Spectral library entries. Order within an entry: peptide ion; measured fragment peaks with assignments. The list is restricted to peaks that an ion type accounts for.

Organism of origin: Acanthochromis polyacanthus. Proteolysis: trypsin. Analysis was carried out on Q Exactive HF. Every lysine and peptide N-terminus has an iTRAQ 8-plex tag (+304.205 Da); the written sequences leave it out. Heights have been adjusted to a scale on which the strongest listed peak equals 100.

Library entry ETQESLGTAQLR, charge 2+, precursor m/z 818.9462
102.055 14 immonium E
158.092 12 y(1)-NH3+
175.119 78 y(1)+
305.209 31 whole tag
406.257 12 a(1)+
434.252 95 b(1)+
535.301 13 b(2)+
645.365 25 y(6)+
663.361 12 b(3)+
792.403 19 b(4)+
809.933 9 precursor-H2O++
810.431 17 precursor-NH3++
845.489 25 y(8)+
861.422 31 b(5)-H2O+
879.438 12 b(5)+
974.522 24 y(9)+
1102.585 17 y(10)+
1203.631 56 y(11)+
1332.664 100 b(10)-NH3+
Probability: 99%

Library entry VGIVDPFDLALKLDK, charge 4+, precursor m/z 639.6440
143.118 10 GI-CO internal
171.113 3 GI internal
185.092 10 DP-CO internal
201.124 6 DL-CO internal
213.086 4 DP internal
215.102 16 VD internal
217.133 29 PF-CO internal
229.118 4 DL internal
245.128 9 PF internal
305.209 42 whole tag
360.155 69 DPF internal
376.287 4 a(1)+
404.279 61 b(1)+
451.315 59 y(1)+
461.300 100 b(2)+
473.239 9 PFDL internal
475.180 19 DPFD internal
544.277 4 PFDLA internal
546.391 26 a(3)+
566.345 36 y(2)+
574.384 86 b(3)+
612.911 4 y(5)++
617.427 4 ALK internal
661.415 3 y(3)-H2O+
673.452 34 b(4)+
679.426 32 y(3)+
762.478 3 y(8)++
788.478 87 b(5)+
1147.629 29 b(8)+
Probability: 99%